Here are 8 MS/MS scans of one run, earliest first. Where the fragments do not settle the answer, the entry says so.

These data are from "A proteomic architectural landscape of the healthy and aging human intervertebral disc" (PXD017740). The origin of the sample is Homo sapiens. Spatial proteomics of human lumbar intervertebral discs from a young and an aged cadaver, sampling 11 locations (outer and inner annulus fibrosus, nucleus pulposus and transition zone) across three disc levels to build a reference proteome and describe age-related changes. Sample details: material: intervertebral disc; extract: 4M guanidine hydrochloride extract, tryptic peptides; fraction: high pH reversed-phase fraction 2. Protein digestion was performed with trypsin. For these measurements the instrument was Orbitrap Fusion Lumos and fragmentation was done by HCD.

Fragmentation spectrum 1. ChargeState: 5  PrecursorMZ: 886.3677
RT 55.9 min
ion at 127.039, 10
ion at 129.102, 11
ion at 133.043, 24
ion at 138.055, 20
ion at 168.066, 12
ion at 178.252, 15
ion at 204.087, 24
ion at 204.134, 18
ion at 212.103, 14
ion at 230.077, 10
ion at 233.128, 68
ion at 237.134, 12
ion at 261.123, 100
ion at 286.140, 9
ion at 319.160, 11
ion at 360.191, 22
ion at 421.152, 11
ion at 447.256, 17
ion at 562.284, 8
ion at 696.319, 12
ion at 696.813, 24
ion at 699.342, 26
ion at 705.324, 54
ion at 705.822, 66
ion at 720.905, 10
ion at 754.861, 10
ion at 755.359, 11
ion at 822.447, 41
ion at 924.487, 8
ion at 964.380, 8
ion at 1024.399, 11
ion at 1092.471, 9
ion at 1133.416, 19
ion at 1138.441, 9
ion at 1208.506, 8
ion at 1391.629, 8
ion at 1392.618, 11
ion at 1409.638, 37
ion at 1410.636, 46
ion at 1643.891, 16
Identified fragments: 204.134: y(2) +GK, 319.160: y(3) +D, 447.256: y(4) +K, 562.284: y(5) +D, 699.342: y(6) +H, 1409.638: y(13), 705.324: y(13)++, 754.861: y(14)++ +V, 286.140: b(3) +IGD, 1133.416: b(10), 964.380: b(17)++, 129.102: y(1)-H2O, 1391.629: y(13)-H2O, 1392.618: y(13)-NH3, 696.319: y(13)-H2O++, 696.813: y(13)-NH3++, 360.191: internal PYV, 421.152: internal C[Carbamidomethyl]PY, 133.043: Imm-C(cam), 705.822: y(13)++ 13C, 755.359: y(14)++ 13C, 1410.636: y(13) 13C
Proposed peptides:
1. IGDTC[Carbamidomethyl]DNNQDIDEDGHQN[Deamidated]NLDNC[Carbamidomethyl]PYVPNANQADHDKDGK as its M+1 isotope [low]
2. IGDTC[Carbamidomethyl]DNNQDIDEDGHQNNLDN[Deamidated]C[Carbamidomethyl]PYVPNANQADHDKDGK as its M+1 isotope [low]

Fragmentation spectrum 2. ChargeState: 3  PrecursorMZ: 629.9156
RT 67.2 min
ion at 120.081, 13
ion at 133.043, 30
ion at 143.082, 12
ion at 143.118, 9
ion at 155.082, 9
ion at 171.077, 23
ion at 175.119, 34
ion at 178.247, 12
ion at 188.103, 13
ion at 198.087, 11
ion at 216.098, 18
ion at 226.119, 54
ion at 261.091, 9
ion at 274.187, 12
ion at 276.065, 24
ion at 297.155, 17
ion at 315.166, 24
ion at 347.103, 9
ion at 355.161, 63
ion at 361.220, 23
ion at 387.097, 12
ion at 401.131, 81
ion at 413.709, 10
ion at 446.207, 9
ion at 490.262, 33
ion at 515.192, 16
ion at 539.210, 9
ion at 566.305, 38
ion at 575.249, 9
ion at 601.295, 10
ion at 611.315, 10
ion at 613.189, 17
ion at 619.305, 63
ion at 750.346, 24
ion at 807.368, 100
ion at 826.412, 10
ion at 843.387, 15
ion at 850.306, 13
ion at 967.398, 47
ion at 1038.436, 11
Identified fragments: 175.119: y(1) +R, 274.187: y(2) +V, 361.220: y(3) +S, 490.262: y(4) +Q[Deamidated], 619.305: y(5) +Q[Deamidated], 750.346: y(6) +M, 807.368: y(7) +G, 967.398: y(8) +C[Carbamidomethyl], 1038.436: y(9) +A, 216.098: b(2) +NT, 315.166: b(3) +V, 446.207: b(4) +M, 575.249: b(5) +E, 850.306: b(7) +C[Carbamidomethyl]D, 601.295: y(5)-H2O, 198.087: b(2)-H2O, 297.155: b(3)-H2O, 188.103: a(2), 261.091: internal ME, 276.065: internal C[Carbamidomethyl]D, 347.103: internal C[Carbamidomethyl]DA, 133.043: Imm-C(cam)
Proposed peptides:
1. NTVMEC[Carbamidomethyl]DAC[Carbamidomethyl]GMQ[Deamidated]Q[Deamidated]SVR [high]
Formula: C71H118N22O30S4 | Calculated mass: 1886.7267 Da | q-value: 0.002 | Residues whose order the peaks leave open: N1-T2, C6-D7

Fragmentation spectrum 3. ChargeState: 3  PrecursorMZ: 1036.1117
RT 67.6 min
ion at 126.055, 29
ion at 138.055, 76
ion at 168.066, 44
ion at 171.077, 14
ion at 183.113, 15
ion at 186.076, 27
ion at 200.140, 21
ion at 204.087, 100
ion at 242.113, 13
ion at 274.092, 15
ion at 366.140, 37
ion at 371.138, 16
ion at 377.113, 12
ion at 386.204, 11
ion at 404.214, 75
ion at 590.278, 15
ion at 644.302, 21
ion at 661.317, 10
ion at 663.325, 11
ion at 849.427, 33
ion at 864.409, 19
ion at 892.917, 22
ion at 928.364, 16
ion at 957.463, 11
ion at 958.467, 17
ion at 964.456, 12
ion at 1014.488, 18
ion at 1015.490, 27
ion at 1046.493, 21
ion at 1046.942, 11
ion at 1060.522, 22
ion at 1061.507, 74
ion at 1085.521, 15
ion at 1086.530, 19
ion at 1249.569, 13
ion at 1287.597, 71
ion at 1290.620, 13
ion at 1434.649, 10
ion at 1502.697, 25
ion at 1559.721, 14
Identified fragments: 663.325: y(5), 849.427: y(7) +SV, 964.456: y(8) +N[Deamidated], 1061.507: y(9) +P, 1434.649: y(12) +NC[Carbamidomethyl]V, 371.138: b(3)-NH3, 200.140: a(2)
Proposed peptides:
1. QVC[Carbamidomethyl]TDINEC[Carbamidomethyl]ETGQHNC[Carbamidomethyl]VPN[Deamidated]SVC[Carbamidomethyl]INTR [low]

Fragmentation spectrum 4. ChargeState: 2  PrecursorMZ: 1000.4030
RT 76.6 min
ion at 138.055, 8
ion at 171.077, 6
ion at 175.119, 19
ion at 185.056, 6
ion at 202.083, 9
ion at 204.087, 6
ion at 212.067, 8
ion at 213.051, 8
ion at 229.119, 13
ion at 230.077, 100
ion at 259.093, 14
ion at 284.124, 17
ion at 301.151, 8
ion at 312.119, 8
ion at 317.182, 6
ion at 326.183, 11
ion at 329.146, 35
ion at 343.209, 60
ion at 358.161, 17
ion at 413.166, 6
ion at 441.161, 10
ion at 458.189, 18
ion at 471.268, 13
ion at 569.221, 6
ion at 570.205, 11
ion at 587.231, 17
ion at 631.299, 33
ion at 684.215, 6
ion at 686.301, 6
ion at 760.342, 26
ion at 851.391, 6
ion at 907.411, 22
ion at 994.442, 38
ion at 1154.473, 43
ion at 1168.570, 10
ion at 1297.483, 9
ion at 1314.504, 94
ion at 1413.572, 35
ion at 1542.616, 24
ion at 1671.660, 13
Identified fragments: 175.119: y(1) +R, 343.209: y(3) +PA, 471.268: y(4) +Q, 631.299: y(5) +C[Carbamidomethyl], 760.342: y(6) +E, 907.411: y(7) +F, 994.442: y(8) +S, 1154.473: y(9) +C[Carbamidomethyl], 1314.504: y(10) +C[Carbamidomethyl], 1413.572: y(11) +V, 1542.616: y(12) +Q[Deamidated], 1671.660: y(13) +E, 230.077: b(2) +NN[Deamidated], 329.146: b(3) +V, 458.189: b(4) +E, 587.231: b(5) +Q[Deamidated], 686.301: b(6) +V, 326.183: y(3)-NH3, 1297.483: y(10)-NH3, 212.067: b(2)-H2O, 213.051: b(2)-NH3, 312.119: b(3)-NH3, 441.161: b(4)-NH3, 569.221: b(5)-H2O, 570.205: b(5)-NH3, 202.083: a(2), 301.151: a(3), 229.119: internal VE, 259.093: internal EQ[Deamidated], 358.161: internal VEQ[Deamidated]
Proposed peptides:
1. NN[Deamidated]VEQ[Deamidated]VC[Carbamidomethyl]C[Carbamidomethyl]SFEC[Carbamidomethyl]QPAR [medium]
2. N[Deamidated]NVEQ[Deamidated]VC[Carbamidomethyl]C[Carbamidomethyl]SFEC[Carbamidomethyl]QPAR [very low]
The peaks do not settle the modification site.

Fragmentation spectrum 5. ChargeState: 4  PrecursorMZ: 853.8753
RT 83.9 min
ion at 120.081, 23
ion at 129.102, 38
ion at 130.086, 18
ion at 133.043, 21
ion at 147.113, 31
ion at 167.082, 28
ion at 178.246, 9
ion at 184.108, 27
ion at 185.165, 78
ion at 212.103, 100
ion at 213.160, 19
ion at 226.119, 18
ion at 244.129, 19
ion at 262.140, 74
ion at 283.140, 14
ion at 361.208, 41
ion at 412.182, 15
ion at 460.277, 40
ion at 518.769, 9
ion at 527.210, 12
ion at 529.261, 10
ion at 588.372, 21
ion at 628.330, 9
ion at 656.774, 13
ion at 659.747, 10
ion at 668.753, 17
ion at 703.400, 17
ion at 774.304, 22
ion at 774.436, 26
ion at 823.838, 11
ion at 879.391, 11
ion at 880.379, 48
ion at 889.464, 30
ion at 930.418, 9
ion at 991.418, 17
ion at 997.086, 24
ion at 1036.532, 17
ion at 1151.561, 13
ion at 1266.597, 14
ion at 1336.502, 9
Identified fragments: 147.113: y(1) +K, 262.140: y(2) +D, 361.208: y(3) +V, 460.277: y(4) +V, 588.372: y(5) +K, 703.400: y(6) +D, 774.436: y(7) +A, 889.464: y(8) +D, 1036.532: y(9) +F, 518.769: y(9)++, 1151.561: y(10) +D, 1266.597: y(11) +D, 997.086: y(27)+++, 213.160: b(2) +LV, 880.379: b(17)++, 129.102: y(1)-H2O, 130.086: y(1)-NH3, 244.129: y(2)-H2O, 185.165: a(2), 184.108: internal PN-CO, 212.103: internal PN, 283.140: internal PGQ, 120.081: Imm-F, 133.043: Imm-C(cam)
Proposed peptides:
1. LVPNPGQEDADRDGVGDVC[Carbamidomethyl]QDDFDADKVVDK plus an aluminium ion in place of three protons (+23.958 Da), site not determined [low]

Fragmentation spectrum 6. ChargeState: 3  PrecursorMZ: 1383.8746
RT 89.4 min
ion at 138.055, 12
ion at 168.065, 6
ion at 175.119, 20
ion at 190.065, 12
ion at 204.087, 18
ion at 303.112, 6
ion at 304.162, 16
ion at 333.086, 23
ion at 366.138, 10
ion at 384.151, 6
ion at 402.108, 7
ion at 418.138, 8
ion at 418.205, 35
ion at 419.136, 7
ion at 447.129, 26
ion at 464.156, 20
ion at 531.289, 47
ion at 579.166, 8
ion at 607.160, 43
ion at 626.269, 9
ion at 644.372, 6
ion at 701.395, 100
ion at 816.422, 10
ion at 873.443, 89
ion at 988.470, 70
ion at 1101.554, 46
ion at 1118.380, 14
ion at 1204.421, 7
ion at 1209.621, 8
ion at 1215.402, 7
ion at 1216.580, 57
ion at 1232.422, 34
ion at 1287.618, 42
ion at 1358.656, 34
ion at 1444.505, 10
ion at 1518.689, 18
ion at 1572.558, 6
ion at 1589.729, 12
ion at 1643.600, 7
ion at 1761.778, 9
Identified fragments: 175.119: y(1) +R, 304.162: y(2) +E, 418.205: y(3) +N, 531.289: y(4) +L, 644.372: y(5) +I, 701.395: y(6) +G, 816.422: y(7) +D, 873.443: y(8) +G, 988.470: y(9) +D, 1101.554: y(10) +I, 1216.580: y(11) +D, 1287.618: y(12) +A, 1358.656: y(13) +A, 1518.689: y(14) +C[Carbamidomethyl], 1589.729: y(15) +A, 1761.778: y(17) +GD, 333.086: b(2) +[Carbamidomethyl]-C[Carbamidomethyl]D, 447.129: b(3) +N, 607.160: b(4) +C[Carbamidomethyl], 1118.380: b(8), 1232.422: b(9) +N, 1444.505: b(11) +PD, 1572.558: b(12) +Q, 1643.600: b(13) +A, 1215.402: b(9)-NH3, 190.065: a(1), 419.136: a(3), 579.166: a(4), 1204.421: a(9), 303.112: internal AC[Carbamidomethyl]A, 418.138: internal DAC[Carbamidomethyl]A, 626.269: internal PYNHN
Proposed peptides:
1. [Carbamidomethyl]-C[Carbamidomethyl]DNC[Carbamidomethyl]PYNHNPDQADTDNNGEGDAC[Carbamidomethyl]AADIDGDGILNER [medium]
2. C[Carbamidomethyl]D[Carbamidomethyl]NC[Carbamidomethyl]PYNHNPDQADTDNNGEGDAC[Carbamidomethyl]AADIDGDGILNER [very low]
The peaks do not settle the modification site.

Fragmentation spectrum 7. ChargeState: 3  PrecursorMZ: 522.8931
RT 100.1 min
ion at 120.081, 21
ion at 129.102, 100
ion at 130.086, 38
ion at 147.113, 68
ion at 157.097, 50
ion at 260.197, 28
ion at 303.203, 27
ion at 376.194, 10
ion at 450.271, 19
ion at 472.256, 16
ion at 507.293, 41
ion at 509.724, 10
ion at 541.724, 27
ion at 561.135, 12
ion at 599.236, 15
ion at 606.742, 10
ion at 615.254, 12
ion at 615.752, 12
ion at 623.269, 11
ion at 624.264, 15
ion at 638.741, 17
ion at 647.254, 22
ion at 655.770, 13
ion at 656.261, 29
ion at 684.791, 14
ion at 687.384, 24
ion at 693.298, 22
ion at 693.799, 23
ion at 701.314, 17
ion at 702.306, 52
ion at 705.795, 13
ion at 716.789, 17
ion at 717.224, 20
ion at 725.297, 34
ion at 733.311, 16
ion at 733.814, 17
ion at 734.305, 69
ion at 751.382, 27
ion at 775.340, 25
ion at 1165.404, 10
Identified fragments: 147.113: y(1) +K, 303.203: y(3) +GV, 450.271: y(4) +F, 507.293: y(5) +G, 751.382: y(7) +PM[Oxidation], 376.194: y(7)++, 599.236: y(10)++ +D[Cation:Al]FC[Carbamidomethyl], 705.795: y(12)++ +VN, 734.305: y(13)++ +G, 157.097: b(2) +VG, 656.261: b(6), 130.086: y(1)-NH3, 687.384: y(7)-CH4SO, 647.254: y(11)-H2O++, 702.306: y(13)-CH4SO++, 725.297: y(13)-H2O++, 129.102: a(2), 561.135: internal ND[Cation:Al]FC[Carbamidomethyl], 120.081: Imm-F
Proposed peptides:
1. VGVNDFC[Carbamidomethyl]PM[Oxidation]GFGVK plus an aluminium ion in place of three protons (+23.958 Da), site not determined [medium]
2. VGVNDFC[Carbamidomethyl]P[Oxidation]MGFGVK + an aluminium ion in place of three protons (+23.958 Da) (site open) [very low]
The peaks do not settle the modification site.

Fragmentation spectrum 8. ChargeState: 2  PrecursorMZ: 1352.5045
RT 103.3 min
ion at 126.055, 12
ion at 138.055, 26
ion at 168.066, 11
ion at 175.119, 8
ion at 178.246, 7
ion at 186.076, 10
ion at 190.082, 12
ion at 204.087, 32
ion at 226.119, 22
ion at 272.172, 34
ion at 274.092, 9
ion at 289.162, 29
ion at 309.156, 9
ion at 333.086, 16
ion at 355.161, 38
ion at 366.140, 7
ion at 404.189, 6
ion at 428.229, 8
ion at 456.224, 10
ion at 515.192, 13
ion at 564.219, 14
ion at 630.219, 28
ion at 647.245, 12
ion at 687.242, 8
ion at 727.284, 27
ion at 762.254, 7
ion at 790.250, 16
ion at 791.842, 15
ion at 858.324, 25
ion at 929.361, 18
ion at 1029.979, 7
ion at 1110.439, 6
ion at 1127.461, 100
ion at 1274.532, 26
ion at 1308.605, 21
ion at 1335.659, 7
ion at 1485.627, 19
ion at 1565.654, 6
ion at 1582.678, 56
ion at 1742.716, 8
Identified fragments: 175.119: y(1) +R, 289.162: y(2) +N, 404.189: y(3) +D, 564.219: y(4) +C[Carbamidomethyl], 727.284: y(5) +Y, 858.324: y(6) +M, 929.361: y(7) +A, 1127.461: y(9) +PT, 1274.532: y(10) +F, 1485.627: y(12) +PN, 1582.678: y(13) +P, 791.842: y(13)++, 1742.716: y(14) +C[Carbamidomethyl], 333.086: b(2) +[Carbamidomethyl]-DC[Carbamidomethyl], 687.242: b(5) +PQE, 1110.439: y(9)-NH3, 1565.654: y(13)-NH3, 226.119: internal PQ, 309.156: internal PPN, 355.161: internal PQE, 456.224: internal PPNF, 515.192: internal C[Carbamidomethyl]PQE, 630.219: internal PQEC[Carbamidomethyl]D, 790.250: internal PQEC[Carbamidomethyl]DC[Carbamidomethyl]
Proposed peptides:
1. [Carbamidomethyl]-DC[Carbamidomethyl]PQEC[Carbamidomethyl]DC[Carbamidomethyl]PPNFPTAMYC[Carbamidomethyl]DNR [medium]